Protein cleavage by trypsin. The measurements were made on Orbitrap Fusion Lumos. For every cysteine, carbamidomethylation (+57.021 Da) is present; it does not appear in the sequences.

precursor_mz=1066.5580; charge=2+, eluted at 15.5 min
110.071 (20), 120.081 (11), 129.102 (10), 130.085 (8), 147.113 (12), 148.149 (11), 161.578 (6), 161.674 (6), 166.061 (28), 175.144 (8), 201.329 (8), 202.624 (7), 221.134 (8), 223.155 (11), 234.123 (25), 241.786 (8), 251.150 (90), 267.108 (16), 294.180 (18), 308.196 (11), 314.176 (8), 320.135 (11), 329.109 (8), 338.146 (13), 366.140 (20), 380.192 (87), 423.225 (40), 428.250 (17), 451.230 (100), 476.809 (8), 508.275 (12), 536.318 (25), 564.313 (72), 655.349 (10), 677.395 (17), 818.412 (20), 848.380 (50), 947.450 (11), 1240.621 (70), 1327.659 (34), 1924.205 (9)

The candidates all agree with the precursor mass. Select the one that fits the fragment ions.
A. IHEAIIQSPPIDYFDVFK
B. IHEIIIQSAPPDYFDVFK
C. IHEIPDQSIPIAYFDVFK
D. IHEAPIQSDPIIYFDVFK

A, namely IHEAIIQSPPIDYFDVFK. Counting the matched b and y ions gives 12 for A, 7 for B, 7 for C and 8 for D.

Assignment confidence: confident, 99%
Ion assignments: [(110.071, "immonium H"), (120.081, "immonium F"), (129.102, "y1-H2O"), (130.085, "y1-NH3"), (147.113, "y1"), (223.155, "a2"), (251.150, "b2"), (267.108, "HE internal"), (294.180, "y2"), (308.196, "PPI internal"), (320.135, "HEA-H2O internal"), (338.146, "HEA internal"), (380.192, "b3"), (423.225, "PPID internal"), (451.230, "b4"), (508.275, "y4"), (536.318, "a5"), (564.313, "b5"), (655.349, "y5"), (677.395, "b6"), (818.412, "y6"), (1240.621, "y10"), (1327.659, "y11")]